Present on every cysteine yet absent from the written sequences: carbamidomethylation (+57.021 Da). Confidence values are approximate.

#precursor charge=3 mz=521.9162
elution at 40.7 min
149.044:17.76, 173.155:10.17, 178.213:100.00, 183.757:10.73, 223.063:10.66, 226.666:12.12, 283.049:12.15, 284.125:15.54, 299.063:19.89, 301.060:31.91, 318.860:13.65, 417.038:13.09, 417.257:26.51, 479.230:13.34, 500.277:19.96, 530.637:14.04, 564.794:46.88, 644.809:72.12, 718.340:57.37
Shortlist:
1. GAFCEVRPDDK[+114.0429]R | very likely, 90%
Modifications: a diglycine remnant of ubiquitin on K11; Formula: C64H102N22O22S; Theoretical neutral mass: 1562.7260 Da; Mass error: +0.5 ppm; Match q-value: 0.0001; Protein: Protein O-GlcNAcase (OGA, O60502); Protein positions: 875-886; Stretches of unproven order: G1-A2, V6-D10, K11-R12
Peak annotations: y2 +K[+114.0429]R at 417.257, y7^2+ at 500.277, y8^2+ +E at 564.794, y9^2+ +C at 644.809, y10^2+ +F at 718.340, y10^3+ at 479.230

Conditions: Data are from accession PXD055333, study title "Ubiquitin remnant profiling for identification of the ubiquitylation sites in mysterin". In terms of species, the sample is from Homo sapiens. Enzyme used for proteolysis: trypsin. MS2 spectra: HCD, acquired on Orbitrap Fusion Lumos.